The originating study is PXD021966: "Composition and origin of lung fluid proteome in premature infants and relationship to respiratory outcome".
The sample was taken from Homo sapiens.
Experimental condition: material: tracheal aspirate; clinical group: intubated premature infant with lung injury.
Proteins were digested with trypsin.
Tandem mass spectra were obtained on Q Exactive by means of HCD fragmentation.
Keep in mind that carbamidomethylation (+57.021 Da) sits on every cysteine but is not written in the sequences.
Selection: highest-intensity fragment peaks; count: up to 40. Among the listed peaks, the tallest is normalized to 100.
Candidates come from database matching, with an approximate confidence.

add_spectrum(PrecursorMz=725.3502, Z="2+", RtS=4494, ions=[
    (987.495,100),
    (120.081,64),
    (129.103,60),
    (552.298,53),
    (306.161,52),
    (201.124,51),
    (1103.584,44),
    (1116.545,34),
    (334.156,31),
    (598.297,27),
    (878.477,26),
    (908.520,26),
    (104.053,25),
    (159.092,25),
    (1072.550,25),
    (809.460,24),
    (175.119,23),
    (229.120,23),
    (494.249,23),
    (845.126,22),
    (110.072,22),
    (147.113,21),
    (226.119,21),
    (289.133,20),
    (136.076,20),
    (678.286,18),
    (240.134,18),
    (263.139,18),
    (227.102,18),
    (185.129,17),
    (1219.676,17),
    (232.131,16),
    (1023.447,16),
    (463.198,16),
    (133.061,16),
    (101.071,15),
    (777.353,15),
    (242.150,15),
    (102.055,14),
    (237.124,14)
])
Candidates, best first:
  WFEPLVEDMQR (confidence 0.98)
PTMs: none
Molecular formula: C66H96N16O19S
Calculated mass: 1448.6758 Da
Error: +6.9 ppm
Bonds covered: 5 of 10
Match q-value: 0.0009
Measured neutral mass: 1448.686 Da
Labelled peaks: 175.12 (y1) | 678.29 (y5) | 777.35 (y6) | 987.50 (y8) | 494.25 (y8++) | 1116.55 (y9) | 334.16 (b2) | 463.20 (b3) | 306.16 (a2) | 101.07 (Q immonium) | 102.06 (E immonium) | 104.05 (M immonium) | 120.08 (F immonium) | 159.09 (W immonium)